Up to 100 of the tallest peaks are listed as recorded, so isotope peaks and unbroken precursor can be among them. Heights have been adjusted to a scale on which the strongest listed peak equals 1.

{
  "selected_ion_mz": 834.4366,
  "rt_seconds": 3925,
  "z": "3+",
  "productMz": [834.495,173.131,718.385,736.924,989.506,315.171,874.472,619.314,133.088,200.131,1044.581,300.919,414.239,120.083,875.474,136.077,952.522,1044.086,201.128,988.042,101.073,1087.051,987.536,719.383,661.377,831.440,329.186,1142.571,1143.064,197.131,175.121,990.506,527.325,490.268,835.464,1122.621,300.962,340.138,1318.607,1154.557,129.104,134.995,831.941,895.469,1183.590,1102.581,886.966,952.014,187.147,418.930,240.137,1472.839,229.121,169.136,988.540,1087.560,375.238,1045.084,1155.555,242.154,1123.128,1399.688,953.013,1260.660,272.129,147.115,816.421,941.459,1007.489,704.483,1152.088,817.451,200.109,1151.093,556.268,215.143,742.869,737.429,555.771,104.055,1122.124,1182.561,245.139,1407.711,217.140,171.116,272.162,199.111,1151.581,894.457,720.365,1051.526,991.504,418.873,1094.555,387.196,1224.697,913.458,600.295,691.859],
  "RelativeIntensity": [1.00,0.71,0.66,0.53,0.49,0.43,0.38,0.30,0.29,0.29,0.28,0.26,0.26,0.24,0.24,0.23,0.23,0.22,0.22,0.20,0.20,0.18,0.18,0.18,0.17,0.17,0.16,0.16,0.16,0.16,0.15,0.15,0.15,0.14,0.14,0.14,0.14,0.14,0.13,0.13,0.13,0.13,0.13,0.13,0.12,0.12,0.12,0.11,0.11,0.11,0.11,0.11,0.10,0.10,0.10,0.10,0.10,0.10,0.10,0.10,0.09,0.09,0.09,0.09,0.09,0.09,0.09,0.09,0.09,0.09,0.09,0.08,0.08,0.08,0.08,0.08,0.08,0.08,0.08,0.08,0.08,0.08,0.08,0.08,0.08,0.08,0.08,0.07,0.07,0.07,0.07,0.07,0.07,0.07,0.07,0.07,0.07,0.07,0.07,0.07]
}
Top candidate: SIQADTVLHEFSAIDGVVEDVTR
Posterior probability: 0.99
Mods: none; Theoretical neutral mass: 2500.2445 Da; Precursor error: +17.3 ppm; Intensity explained: 37%; Protein match: DNA-directed RNA polymerase subunit alpha (rpoA, A0A1D2KUK9); Position in protein: 55-77; Specificity: one end was not made by the enzyme
Fragment ions:
m/z 173.131: a2
m/z 718.385: y6
m/z 989.506: y9
m/z 874.472: y8
m/z 619.314: y5
m/z 120.083: immonium F
m/z 875.474: y8 M+1
m/z 201.128: b2
m/z 101.073: immonium Q
m/z 1087.051: y20++
m/z 719.383: y6 M+1
m/z 329.186: b3
m/z 1142.571: y21-NH3++
m/z 1143.064: y21-NH3++ M+1
m/z 175.121: y1
m/z 990.506: y9 M+1
m/z 490.268: y4
m/z 1102.581: y10
m/z 1087.560: y20++ M+1
m/z 375.238: y3
m/z 1399.688: b13
m/z 1260.660: y12
m/z 272.129: internal DGV
m/z 817.451: y7
m/z 1151.093: y21++
m/z 1407.711: y13
m/z 272.162: internal SAI
m/z 1051.526: y19++
m/z 991.504: y9 M+2
m/z 1094.555: b10

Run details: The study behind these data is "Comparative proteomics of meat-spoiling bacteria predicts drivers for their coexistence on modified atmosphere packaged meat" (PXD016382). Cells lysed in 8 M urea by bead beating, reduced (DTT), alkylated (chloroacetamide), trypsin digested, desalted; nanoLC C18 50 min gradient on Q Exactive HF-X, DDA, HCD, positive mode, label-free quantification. enzyme=trypsin. Spectra were recorded on Q Exactive HF-X using HCD fragmentation.